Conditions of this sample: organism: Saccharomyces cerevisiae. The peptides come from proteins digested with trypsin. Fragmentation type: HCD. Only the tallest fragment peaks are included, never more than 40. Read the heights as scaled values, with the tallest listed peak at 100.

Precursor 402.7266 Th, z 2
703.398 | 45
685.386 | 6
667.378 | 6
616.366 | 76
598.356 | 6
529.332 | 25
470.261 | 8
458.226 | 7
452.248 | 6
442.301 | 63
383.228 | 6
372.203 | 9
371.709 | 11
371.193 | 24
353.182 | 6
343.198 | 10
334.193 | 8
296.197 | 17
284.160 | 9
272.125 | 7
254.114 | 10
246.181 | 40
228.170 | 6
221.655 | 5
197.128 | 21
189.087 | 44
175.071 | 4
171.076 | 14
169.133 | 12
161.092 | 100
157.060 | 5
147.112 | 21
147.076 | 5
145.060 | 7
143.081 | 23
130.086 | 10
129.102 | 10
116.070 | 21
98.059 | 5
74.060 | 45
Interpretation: TSSSPVVK (99%)
Monoisotopic mass: 803.4389 Da
Bond coverage: 6 of 7
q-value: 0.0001
Precursor neutral mass: 803.439 Da
Fragment annotation: a1 (74.060), y1-H2O (129.102), y1-NH3 (130.086), internal-SS-CO (147.076), y1 (147.112), internal-SS-H2O (157.060), a2 (161.092), internal-PV-CO (169.133), b2-H2O (171.076), internal-SS (175.071), b2 (189.087), internal-PV (197.128), y4++ (221.655), y2-H2O (228.170), y2 (246.181), internal-SSP-H2O (254.114), internal-SSP (272.125), internal-SPV (284.160), internal-PVV (296.197), y7-H2O++ (343.198), internal-SSPV (371.193), internal-SPVV (383.228), y4 (442.301), y5 (529.332), y6-H2O (598.356), y6 (616.366), y7-H2O (685.386), y7 (703.398)